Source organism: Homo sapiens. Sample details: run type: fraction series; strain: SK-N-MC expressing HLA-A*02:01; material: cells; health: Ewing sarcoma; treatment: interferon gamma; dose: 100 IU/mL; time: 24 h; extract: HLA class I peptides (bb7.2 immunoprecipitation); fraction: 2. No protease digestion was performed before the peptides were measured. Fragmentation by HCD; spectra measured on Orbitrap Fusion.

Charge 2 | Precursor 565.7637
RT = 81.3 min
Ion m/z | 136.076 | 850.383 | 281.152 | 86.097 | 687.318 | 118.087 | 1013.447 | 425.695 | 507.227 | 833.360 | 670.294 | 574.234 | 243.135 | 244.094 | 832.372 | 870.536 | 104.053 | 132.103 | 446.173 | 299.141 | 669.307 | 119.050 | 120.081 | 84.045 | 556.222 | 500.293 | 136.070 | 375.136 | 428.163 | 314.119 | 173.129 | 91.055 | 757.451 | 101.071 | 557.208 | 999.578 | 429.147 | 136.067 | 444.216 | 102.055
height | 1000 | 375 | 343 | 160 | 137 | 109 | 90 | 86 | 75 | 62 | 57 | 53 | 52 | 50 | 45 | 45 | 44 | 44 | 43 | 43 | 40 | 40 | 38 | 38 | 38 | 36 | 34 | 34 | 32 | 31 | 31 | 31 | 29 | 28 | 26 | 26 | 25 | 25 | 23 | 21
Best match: QAMDQLYYV [0.99]
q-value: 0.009
Order not shown by the fragments: Q1-D4
Peak identities: Imm-Q-NH3 (84.045), Imm-L/I (86.097), a1 (101.071), Imm-M (104.053), y1 (118.087), Imm-Y (136.076), int(DQ) (244.094), y2 (281.152), b3-NH3 (314.119), int(MDQ) (375.136), b4-H2O (428.163), b4-NH3 (429.147), y3 (444.216), b4 (446.173), b5-H2O (556.222), b5-NH3 (557.208), b5 (574.234), b6-H2O (669.307), b6-NH3 (670.294), b6 (687.318), b7-H2O (832.372), b7-NH3 (833.360), b7 (850.383), b8 (1013.447)